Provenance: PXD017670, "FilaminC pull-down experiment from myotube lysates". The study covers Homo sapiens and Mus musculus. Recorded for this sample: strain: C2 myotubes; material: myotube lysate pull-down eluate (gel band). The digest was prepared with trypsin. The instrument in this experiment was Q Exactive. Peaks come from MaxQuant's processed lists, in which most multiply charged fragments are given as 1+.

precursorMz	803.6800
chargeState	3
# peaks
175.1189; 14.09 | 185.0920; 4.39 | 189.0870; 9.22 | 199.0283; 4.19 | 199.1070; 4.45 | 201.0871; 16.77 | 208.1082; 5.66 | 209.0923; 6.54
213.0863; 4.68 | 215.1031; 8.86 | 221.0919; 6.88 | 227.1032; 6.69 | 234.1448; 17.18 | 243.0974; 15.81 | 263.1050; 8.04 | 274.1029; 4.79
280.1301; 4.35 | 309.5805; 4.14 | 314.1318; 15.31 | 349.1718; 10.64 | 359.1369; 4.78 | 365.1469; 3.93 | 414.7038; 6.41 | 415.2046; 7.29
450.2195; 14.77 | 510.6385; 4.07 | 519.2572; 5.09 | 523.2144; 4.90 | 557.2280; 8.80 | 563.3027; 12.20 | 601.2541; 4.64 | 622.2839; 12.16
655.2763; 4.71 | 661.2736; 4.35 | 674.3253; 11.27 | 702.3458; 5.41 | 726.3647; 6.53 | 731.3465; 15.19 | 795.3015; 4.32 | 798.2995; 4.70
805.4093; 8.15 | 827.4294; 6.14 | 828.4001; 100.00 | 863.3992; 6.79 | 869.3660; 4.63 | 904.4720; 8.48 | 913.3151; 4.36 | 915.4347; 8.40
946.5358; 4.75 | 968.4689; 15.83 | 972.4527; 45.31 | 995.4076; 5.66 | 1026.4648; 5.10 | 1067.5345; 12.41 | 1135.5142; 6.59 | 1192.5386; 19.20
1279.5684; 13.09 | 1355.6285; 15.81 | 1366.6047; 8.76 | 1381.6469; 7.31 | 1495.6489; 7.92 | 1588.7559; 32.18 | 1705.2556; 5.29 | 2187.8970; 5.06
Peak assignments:
828.40  y7+
972.45  y9+
1192.54  y11+
201.09  internal-EA
243.10  b2+
314.13  b3+
731.35  y6+
175.12  y1+
1279.57  y12+
674.33  y5+
215.10  a2+
1366.60  y13+
915.43  y8+
1495.65  y14+
221.09  internal-GY
1135.51  y10+
414.70  y7++
199.11  internal-PT
185.09  internal-SP
365.15  internal-SGYG
Candidate sequences:
  [Acetyl]-AEAENNSGVESSGYGSPGPTWDR (prob. 0.85)
Modified residues: acetylation on the N-terminus; Elemental formula: C100H145N29O41; Theoretical neutral mass: 2408.0153 Da; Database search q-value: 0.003; Observed mass: 2408.018 Da